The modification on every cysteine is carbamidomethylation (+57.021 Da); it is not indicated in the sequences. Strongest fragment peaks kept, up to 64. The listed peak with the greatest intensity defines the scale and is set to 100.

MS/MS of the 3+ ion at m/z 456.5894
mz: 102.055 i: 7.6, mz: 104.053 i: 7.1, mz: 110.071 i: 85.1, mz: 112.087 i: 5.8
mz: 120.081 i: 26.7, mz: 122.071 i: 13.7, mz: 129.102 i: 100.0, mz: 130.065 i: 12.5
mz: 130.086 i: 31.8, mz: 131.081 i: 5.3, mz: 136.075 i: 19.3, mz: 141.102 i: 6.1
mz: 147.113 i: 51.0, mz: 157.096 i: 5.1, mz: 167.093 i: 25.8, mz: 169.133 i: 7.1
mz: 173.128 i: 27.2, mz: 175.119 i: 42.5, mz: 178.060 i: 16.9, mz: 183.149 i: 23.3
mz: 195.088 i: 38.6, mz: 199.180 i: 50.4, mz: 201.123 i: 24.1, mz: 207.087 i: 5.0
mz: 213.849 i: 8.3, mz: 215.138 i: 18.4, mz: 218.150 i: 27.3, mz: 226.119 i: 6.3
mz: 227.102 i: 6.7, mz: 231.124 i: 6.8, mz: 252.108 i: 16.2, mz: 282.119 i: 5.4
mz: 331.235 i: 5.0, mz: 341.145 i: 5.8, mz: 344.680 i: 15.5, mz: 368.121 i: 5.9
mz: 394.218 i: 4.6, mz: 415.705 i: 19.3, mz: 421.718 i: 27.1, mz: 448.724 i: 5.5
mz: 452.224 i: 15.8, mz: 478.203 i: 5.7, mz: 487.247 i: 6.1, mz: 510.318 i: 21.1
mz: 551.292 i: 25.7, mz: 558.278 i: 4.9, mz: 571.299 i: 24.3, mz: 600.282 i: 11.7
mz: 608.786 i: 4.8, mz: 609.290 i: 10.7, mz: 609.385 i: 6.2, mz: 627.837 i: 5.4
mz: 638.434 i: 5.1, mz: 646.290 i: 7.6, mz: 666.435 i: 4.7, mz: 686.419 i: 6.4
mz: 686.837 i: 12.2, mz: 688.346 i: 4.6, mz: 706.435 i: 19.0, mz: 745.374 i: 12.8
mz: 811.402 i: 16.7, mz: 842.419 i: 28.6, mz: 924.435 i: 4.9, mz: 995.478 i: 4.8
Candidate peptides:
- IISDKHDDIIAK: 99%
Mods: none
Chemical formula: C60H102N16O20
Share of listed intensity explained: 38%
Precursor neutral mass: 1366.746 Da
Residues whose order the peaks leave open: S3-D8
Fragment annotation:
110.07	H immonium
129.10	y1-H2O
130.09	y1-NH3
147.11	y1
199.18	a2
201.12	y2-NH3
218.15	y2
331.24	y3
368.12	int. HDD
571.30	y10^2
627.84	y11^2
924.44	b8

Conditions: The sample derives from Dreissena polymorpha. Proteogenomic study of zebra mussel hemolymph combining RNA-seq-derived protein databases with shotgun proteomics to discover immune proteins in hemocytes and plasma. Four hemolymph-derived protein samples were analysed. Proteins were subjected to digestion with trypsin. Acquired on Q Exactive.